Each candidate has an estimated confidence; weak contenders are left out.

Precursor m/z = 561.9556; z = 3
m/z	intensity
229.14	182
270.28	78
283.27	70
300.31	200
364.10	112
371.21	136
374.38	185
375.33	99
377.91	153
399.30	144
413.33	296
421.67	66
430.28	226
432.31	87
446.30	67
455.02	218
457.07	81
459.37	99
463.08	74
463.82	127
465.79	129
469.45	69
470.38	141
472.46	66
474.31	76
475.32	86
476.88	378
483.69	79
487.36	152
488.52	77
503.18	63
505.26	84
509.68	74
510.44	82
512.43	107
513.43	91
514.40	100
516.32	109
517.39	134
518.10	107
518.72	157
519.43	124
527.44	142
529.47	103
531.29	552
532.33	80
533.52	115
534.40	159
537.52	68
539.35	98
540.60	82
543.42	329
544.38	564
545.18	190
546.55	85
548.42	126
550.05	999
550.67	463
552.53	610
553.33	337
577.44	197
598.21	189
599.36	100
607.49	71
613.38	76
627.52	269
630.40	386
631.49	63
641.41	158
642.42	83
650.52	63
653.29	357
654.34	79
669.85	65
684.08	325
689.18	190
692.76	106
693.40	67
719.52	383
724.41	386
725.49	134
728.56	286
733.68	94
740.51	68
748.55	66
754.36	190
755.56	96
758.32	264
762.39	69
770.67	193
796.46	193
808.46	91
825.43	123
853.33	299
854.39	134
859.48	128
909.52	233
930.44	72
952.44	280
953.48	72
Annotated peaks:
mz,ion
531.29,y4
630.40,y5 +V
758.32,y6 +Q
859.48,y7 +T
430.28,y7(2+)
930.44,y8 +A
465.79,y8(2+)
728.56,y13(2+)
229.14,b2 +NN
300.31,b3 +A
527.44,b5 +LN
641.41,b6 +N
754.36,b7 +I
377.91,b7(2+)
825.43,b8 +A
463.82,b9(2+) +T
577.44,b11(2+) +QV
399.30,y3-18
740.51,y6-18
413.33,b4 or b8(2+)
532.33,y4 M+1
631.49,y5 M+1
642.42,b6 M+1
Rank 1: NNALNNIATQVNQNR (confidence 0.99)
Mods: none
Precursor mass error: +0.1 ppm
Bond coverage: 9 of 14
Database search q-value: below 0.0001
Order taken from the database: L4-N5, N12-R15

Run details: Species listed for the study: Bathymodiolus thermophilus and Bathymodiolus azoricus. The sample: material: gill tissue. Protein cleavage by trypsin. Fragment m/z values are accurate only to about 0.5.